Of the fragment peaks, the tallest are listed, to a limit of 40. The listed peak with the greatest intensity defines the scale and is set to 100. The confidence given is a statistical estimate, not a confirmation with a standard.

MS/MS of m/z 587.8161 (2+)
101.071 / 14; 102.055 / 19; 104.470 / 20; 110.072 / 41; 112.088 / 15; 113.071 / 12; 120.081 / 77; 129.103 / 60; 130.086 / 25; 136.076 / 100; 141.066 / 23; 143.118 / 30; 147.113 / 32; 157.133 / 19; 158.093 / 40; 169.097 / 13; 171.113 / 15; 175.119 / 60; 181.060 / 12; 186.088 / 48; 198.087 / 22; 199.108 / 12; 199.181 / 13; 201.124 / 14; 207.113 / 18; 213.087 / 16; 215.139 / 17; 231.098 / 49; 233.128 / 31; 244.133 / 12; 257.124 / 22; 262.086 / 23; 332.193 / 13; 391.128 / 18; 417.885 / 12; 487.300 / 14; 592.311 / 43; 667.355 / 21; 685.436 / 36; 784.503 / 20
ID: M(+15.99)NEVVVVAAAR
How sure: 0.90
Also possible: none
Formula: C49H87N15O16S; Theoretical neutral mass: 1173.6176 Da; Explained intensity: 24%; Bonds covered: 5 of 10; From protein: Acetyl-CoA C-acyltransferase (L490_3211, A0ABR4R9I9); Stretches of unproven order: M1-N2, V7-A10
Fragment matches: 102.055 -> immonium E, 112.088 -> immonium R-NH3, 158.093 -> y(1)-NH3, 175.119 -> y(1), 198.087 -> b(2)-CH4SO, 262.086 -> b(2), 391.128 -> b(3), 487.300 -> y(5), 685.436 -> y(7), 784.503 -> y(8)

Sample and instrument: Species sampled: Bordetella bronchiseptica. Conditions of this sample: material: cells; medium: Stainer-Scholte medium. Protease for the digest: trypsin. The mass spectrometer used for acquisition was Q Exactive.